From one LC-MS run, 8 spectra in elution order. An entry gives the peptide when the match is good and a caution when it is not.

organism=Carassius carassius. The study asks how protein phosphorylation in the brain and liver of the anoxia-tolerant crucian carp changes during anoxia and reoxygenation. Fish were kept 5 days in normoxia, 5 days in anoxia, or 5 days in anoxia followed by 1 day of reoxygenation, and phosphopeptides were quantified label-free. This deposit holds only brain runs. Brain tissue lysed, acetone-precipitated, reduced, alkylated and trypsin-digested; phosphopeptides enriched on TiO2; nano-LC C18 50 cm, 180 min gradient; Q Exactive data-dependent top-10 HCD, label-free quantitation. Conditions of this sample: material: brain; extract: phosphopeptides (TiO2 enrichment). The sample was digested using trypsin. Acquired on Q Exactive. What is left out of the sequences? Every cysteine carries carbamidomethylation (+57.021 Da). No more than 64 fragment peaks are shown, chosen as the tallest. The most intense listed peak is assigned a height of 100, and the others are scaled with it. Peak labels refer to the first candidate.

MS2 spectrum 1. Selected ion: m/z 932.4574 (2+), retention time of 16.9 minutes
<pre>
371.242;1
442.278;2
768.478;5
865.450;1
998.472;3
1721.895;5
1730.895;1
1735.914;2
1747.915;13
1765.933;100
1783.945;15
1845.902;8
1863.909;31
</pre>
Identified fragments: 371.242 -> y3 +PVR; 442.278 -> y4 +A; 768.478 -> y7 +PTK; 998.472 -> b11-H3PO4; 1863.909 -> precursor
Candidate: GGTPSASTRNS[Phospho]PTKAPVR (prob. 35%); else GGT[Phospho]PSASTRNSPTKAPVR (prob. 5%); else GGTPS[Phospho]ASTRNSPTKAPVR (prob. 5%); else GGTPSAS[Phospho]TRNSPTKAPVR (prob. 5%); else anything else (prob. 50%)
The site of the modification is ambiguous.

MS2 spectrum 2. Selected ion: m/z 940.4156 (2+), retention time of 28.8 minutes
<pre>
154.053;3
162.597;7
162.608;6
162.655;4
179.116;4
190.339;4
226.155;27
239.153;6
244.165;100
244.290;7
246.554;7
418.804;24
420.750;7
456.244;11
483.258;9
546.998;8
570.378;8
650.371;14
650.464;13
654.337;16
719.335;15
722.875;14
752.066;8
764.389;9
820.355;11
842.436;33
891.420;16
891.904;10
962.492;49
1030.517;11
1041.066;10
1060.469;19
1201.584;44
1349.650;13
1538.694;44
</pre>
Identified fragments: none
Candidate: not identified

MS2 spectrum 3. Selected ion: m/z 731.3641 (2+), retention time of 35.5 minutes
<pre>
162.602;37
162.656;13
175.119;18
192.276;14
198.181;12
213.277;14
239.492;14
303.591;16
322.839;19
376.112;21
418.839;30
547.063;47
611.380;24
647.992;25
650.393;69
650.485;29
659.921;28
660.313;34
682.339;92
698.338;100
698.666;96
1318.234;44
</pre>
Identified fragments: none
Candidate: unidentified

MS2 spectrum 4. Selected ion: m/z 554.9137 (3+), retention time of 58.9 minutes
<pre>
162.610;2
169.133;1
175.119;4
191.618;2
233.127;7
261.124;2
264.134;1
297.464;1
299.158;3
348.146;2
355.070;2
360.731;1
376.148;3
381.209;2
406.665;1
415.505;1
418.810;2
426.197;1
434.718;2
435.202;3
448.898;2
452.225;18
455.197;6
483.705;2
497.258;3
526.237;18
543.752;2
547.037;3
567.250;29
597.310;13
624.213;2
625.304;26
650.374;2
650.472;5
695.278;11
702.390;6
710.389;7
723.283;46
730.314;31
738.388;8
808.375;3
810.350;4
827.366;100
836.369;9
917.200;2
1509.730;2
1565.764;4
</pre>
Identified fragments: none
Candidate: unknown

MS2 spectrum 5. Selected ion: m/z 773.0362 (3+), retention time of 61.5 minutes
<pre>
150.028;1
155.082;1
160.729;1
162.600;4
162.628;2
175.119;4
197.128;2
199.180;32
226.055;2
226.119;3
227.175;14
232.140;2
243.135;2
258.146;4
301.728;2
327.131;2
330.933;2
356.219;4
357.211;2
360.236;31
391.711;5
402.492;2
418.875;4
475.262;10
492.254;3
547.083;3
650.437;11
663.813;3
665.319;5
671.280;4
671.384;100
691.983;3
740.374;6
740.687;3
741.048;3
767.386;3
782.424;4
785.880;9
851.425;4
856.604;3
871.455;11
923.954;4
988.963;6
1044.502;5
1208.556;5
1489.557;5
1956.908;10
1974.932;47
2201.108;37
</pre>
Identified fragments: 175.119 -> y1 +R; 232.140 -> y2 +G; 360.236 -> y3 +K; 475.262 -> y4 +D; 671.384 -> y6 +PV; 871.455 -> y8 +AE; 671.280 -> y12++; 227.175 -> b2 +LL; 356.219 -> b3 +E; 782.424 -> y7-H2O; 391.711 -> y7-H2O++; 199.180 -> a2; 740.374 -> precursor-H3PO4+++; 197.128 -> int(PV); 243.135 -> int(LE); 357.211 -> int(LDK)
Candidate: LLEYLDKTSS[Phospho]SEAEPVDKGR (prob. 30%); else LLEYLDKTS[Phospho]SSEAEPVDKGR (prob. 30%); else LLEYLDKTSSS[Phospho]EAEPVDKGR (prob. 25%); else anything else (prob. 15%)
The site of the modification is ambiguous.

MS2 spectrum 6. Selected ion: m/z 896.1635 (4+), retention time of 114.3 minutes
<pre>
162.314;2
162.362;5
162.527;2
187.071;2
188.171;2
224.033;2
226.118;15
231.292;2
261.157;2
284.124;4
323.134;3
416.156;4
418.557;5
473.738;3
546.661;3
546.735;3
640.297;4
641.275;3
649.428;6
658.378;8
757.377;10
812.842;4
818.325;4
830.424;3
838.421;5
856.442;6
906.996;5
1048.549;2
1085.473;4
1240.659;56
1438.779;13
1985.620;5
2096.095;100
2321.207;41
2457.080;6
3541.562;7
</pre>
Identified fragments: 261.157 -> y2 +NK; 658.378 -> y5 +HFI; 1240.659 -> y10; 1438.779 -> y12 +VV; 906.996 -> y16++; 2096.095 -> y19 +PAD; 1048.549 -> y19++; 2321.207 -> y21 +PQ; 416.156 -> b4-H3PO4; 187.071 -> int(DA); 226.118 -> int(PQ); 284.124 -> int(PAD)
Candidate: QS[Phospho]SMDAEGNFNPQPADTSSVVVPEKLDHFINK (prob. 45%); else QSS[Phospho]MDAEGNFNPQPADTSSVVVPEKLDHFINK (prob. 40%)
The site of the modification is ambiguous.

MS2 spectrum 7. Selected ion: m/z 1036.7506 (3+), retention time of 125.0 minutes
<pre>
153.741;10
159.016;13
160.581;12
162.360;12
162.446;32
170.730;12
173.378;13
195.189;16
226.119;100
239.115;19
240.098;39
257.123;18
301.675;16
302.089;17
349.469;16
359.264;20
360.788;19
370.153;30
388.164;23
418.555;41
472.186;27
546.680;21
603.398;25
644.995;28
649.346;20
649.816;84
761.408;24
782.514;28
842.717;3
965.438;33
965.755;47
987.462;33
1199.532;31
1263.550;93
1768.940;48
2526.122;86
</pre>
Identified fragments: 359.264 -> y3 +VLK; 782.514 -> y7; 257.123 -> b2 +QQ; 388.164 -> b3 +M; 1263.550 -> y22-H3PO4++; 239.115 -> b2-H2O; 240.098 -> b2-NH3; 370.153 -> b3-H2O; 472.186 -> int(PQMD)
Candidate: QQMPQMDEDS[Phospho]GGS[Phospho]DREDEMPQVVVLK (prob. 60%); else anything else (prob. 40%)

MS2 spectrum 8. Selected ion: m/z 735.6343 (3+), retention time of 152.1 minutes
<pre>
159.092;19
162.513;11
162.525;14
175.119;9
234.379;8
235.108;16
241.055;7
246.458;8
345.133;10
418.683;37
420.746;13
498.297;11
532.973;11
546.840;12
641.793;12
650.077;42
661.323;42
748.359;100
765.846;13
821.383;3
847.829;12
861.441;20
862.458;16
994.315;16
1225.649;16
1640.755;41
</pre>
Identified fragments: none
Candidate: no peptide assigned